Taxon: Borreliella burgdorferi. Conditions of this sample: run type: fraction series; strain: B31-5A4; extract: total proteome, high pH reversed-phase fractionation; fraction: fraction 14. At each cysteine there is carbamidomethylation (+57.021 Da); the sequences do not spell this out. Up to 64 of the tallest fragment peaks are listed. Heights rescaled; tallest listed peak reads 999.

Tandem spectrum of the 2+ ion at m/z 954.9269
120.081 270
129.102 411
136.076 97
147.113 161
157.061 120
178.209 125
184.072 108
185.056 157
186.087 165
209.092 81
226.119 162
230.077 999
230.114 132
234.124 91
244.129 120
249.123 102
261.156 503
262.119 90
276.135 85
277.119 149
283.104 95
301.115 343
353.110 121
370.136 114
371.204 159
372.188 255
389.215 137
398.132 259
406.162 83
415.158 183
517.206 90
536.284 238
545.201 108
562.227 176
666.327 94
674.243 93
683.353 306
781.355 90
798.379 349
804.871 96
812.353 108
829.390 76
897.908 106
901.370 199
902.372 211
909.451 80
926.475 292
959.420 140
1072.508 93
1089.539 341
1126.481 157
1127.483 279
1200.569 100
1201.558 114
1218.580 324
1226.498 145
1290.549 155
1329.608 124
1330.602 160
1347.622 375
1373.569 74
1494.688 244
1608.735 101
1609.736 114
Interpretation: NN[Deamidated]ANFEEYKDFFQNK
Estimated confidence: moderate, 80%
Runners-up: N[Deamidated]NANFEEYKDFFQNK [very weak, 15%]
Observed mass: 1907.839 Da
Peak identities under the best match: b2 230.077; y2 261.156; y1-H2O 129.102; y10 1347.622; y6 798.379; b3 301.115; y8 1089.539; y9 1218.580; y5 683.353; y7 926.475; Imm-F 120.081; b4-NH3 398.132; y3-NH3 372.188; y11 1494.688; y4 536.284; b4 415.158; b5 562.227; internal AN 186.087; y1 147.113; y10-NH3 1330.602; y3-H2O 371.204; internal FE 277.119; b10 1226.498; y3 389.215; y10-H2O 1329.608; y2-NH3 244.129; y12 M+1 1609.736; y9-NH3 1201.558; b5-NH3 545.201; y14 2+ 897.908; internal FE-CO 249.123; y12 1608.735; y9-H2O 1200.569; Imm-Y 136.076; y12 2+ 804.871; b3-H2O 283.104; y5-NH3 666.327; y8-NH3 1072.508; b6-NH3 674.243; internal NF-CO 234.124; internal NF 262.119; y6-NH3 781.355; internal FQ 276.135; internal FEE 406.162; y7-NH3 909.451; b11 1373.569